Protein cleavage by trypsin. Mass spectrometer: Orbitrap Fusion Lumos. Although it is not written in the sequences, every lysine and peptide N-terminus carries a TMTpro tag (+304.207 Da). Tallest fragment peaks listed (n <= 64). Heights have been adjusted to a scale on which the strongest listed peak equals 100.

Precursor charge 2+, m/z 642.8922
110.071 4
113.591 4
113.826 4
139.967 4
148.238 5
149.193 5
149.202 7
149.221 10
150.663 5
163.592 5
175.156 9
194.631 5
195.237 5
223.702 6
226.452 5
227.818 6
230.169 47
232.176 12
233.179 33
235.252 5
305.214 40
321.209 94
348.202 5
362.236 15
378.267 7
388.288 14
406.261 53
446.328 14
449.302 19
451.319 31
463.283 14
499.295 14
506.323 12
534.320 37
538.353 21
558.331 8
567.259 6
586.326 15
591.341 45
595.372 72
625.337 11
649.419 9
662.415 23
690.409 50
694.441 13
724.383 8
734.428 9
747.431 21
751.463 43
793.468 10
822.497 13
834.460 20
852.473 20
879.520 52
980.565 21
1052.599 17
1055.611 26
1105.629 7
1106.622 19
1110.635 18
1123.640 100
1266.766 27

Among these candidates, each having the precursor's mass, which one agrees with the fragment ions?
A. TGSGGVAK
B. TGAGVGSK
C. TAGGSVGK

TGAGVGSK (B). Compare the matched b and y ions: 6 for A, 14 for B and 8 for C.

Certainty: secure
Fragment annotation: y3 = 595.372, b1 = 406.261, y7 = 879.520, b5 = 690.409, b4 = 591.341, y5 = 751.463, tag ion = 305.214, b3 = 534.320, y1 = 451.319, a5 = 662.415, b6 = 747.431, y2 = 538.353, b7 = 834.460, b2 = 463.283, y4 = 694.441, y6 = 822.497, a3 = 506.323, y5-NH3 = 734.428, a1 = 378.267